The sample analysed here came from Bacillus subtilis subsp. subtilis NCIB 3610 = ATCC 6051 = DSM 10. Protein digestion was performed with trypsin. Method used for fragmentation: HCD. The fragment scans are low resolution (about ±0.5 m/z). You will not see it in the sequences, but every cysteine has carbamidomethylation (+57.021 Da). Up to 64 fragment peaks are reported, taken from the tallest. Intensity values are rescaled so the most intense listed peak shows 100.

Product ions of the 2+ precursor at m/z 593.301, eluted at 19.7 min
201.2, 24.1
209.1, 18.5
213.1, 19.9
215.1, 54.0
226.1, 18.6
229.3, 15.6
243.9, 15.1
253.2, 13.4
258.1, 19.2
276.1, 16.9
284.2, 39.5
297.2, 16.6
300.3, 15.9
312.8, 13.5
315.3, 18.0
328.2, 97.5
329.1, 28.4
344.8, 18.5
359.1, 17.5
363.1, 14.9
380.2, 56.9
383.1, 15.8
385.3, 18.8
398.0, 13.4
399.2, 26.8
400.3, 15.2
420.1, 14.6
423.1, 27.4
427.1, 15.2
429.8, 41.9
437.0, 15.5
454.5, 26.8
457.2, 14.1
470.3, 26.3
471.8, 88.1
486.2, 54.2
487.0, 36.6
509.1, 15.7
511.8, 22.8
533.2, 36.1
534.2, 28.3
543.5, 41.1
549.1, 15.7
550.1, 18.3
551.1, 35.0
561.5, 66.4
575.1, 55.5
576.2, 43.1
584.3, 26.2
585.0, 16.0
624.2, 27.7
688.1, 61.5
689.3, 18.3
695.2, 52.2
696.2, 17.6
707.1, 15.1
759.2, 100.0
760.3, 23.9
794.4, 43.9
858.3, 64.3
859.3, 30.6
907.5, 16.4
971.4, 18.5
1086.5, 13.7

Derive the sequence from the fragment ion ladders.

With m/z 593.301 and charge 2+, the precursor has a neutral mass of 1184.587 Da.

We read the y series from the C-terminus, starting from water plus a proton (19.018):
y2 276.1: +257.1 = maybe A + W, or C(+57.02) + P, or E + K/Q, or R + T; order not shown
y3 423.1: +147.0 = a gap consistent with F, or M(+15.99)
y4 551.1: +128.0 = K/Q
y5 688.1: +137.0 = H
y6 759.2: +71.1 = A
y7 858.3: +99.1 = V
y8 971.4: +113.1 = L/I
y9 1086.5: +115.1 = D
Interval from the last y ion to the full peptide (MH+): 99.1 = V

b series, reading in from the N-terminus, initial value a proton (1.007):
b2 215.1: +214.1 = maybe D + V, or L/I + T; order not shown
b3 328.2: +113.1 = L/I
b4 427.1: +98.9 = V

Combined: VDLVAH(K/Q)(147.0 Da)(257.1 Da). These steps give only the mass of each gap. Any L could be I.

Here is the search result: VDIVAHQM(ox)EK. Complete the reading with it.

M(ox) accounts for the 147.0 gap (calc. 147.035).
EK accounts for the 257.1 gap (calc. 257.138).
Peptide mass: 1184.586 Da (calculated).

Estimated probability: 99%
Ion assignments:
- 215.1: b2
- 258.1: y2-H2O
- 276.1: y2
- 328.2: b3
- 344.8: y5(2+)
- 380.2: y6(2+)
- 399.2: a4
- 423.1: y3
- 427.1: b4
- 429.8: y7(2+)
- 486.2: y8(2+)
- 551.1: y4
- 584.3: precursor-H2O(2+)
- 688.1: y5
- 689.3: y5+i
- 759.2: y6
- 760.3: y6+i
- 858.3: y7
- 859.3: y7+i
- 971.4: y8
- 1086.5: y9